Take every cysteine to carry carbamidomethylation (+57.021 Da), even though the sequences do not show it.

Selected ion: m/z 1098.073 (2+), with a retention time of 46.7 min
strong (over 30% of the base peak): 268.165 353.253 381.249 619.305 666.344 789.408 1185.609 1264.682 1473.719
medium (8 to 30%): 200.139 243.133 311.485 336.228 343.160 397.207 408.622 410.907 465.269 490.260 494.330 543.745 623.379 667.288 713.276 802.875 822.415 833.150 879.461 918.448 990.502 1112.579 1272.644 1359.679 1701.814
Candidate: GPLLLEVNSSPGLEGIEGATNK - 0.99
Mods: none
Chemical formula: C95H159N25O34
Monoisotopic mass: 2194.1481 Da
Backbone bonds with an ion: 12 of 21
From protein: Probable alpha-L-glutamate ligase (Fjoh_2582, A5FGR6)
Protein positions: 418-439
Order not fixed by the main ion series: G1-L3, P11-L13, G15-I16, G18-K22
Annotated peaks: y5 (490.260); y6 (619.305); y8 (789.408); y9 (918.448); y12 (1185.609); y13 (1272.644); y14 (1359.679); y15 (1473.719); y17 (1701.814); b3 (268.165); b4 (381.249); b5 (494.330); b6 (623.379); a4 (353.253); int(LE) (243.133); int(EVN) (343.160); int(PGLE) (397.207)

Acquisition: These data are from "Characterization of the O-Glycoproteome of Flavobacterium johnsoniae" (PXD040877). Source species: Flavobacterium johnsoniae UW101. The sample: strain: UW101; extract: SDS-PAGE gel bands, trypsin digest. Proteolysis: trypsin. Instrument: Orbitrap Fusion Lumos.